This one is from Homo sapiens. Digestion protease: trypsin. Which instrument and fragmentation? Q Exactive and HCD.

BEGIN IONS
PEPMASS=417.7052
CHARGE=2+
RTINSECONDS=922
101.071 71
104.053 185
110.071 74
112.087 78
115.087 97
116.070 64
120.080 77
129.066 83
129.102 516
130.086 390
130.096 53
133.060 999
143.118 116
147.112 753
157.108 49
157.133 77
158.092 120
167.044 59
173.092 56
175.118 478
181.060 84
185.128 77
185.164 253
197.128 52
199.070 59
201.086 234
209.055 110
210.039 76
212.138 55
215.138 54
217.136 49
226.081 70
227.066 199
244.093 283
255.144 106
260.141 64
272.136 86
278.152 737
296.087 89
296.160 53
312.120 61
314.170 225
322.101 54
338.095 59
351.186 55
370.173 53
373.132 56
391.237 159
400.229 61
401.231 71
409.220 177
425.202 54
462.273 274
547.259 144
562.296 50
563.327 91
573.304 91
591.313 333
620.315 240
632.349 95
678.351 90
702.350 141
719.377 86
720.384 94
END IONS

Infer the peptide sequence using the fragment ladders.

The neutral mass is 833.396 Da for the 2+ precursor at m/z 417.7052.

From a start of water plus a proton (19.018), the y ions read from the C-terminal end:
y1 147.112: +128.094 = K
y2 278.152: +131.040 = M
y3 391.237: +113.085 = L/I
y4 462.273: +71.036 = A
y5 591.313: +129.040 = E
y6 719.377: +128.064 = Q
Interval from the last y ion to the full peptide (MH+): 115.03 = D

b series, N-terminal end first, starting from the mass of a proton (1.007):
b2 244.093: +243.086 = possibly D + Q, or E + N, or G + W (order not shown)
b3 373.132: +129.039 = E

Answer: the peptide is DQEALMK, with calculated mass 833.395 Da. The steps do not tell L from I, so the letters chosen there are not shown by the ladders.

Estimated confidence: confident
Marked peaks:
y1 147.112
y2 278.152
y3 391.237
y4 462.273
y5 591.313
y5++ 296.160
y6 719.377
b2 244.093
b3 373.132
y1-H2O 129.102
y1-NH3 130.086
y2-H2O 260.141
y5-H2O 573.304
y6-NH3 702.350
y6-H2O++ 351.186
b2-H2O 226.081
b2-NH3 227.066
internal-EAL 314.170
immonium Q 101.071
immonium M 104.053